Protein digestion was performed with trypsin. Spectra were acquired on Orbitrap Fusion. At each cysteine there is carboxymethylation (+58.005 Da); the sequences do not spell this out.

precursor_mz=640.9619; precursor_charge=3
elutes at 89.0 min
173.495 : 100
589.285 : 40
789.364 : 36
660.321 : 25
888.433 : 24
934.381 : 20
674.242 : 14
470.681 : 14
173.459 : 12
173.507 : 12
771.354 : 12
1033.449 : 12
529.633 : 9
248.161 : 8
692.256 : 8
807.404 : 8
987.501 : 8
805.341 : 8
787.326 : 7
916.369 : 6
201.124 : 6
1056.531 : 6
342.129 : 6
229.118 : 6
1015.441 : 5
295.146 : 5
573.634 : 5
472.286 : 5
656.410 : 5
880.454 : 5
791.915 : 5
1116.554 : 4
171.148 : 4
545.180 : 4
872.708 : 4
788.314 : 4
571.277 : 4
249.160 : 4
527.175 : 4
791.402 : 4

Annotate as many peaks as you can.
y5 (589.285), y7 (789.364), y6 (660.321), y8 (888.433), b8 (934.381), b6-H2O (674.242), y7-H2O (771.354), b9 (1033.449), y2 (248.161), b6 (692.256), y9 (987.501), b7 (805.341), b7-H2O (787.326), b8-H2O (916.369), internal-EV-CO (201.124), internal-PED (342.129), internal-EV (229.118), b9-H2O (1015.441), y5++ (295.146), y10 (1116.554), b5 (545.180), b7-NH3 (788.314), y5-H2O (571.277), b5-H2O (527.175)

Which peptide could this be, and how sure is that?
  EGDDQFLEVVEAPEDTK [99%]

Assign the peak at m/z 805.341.
That's b7 at m/z 805.341, in other words the first 7 residues (EGDDQFL), charge 1+.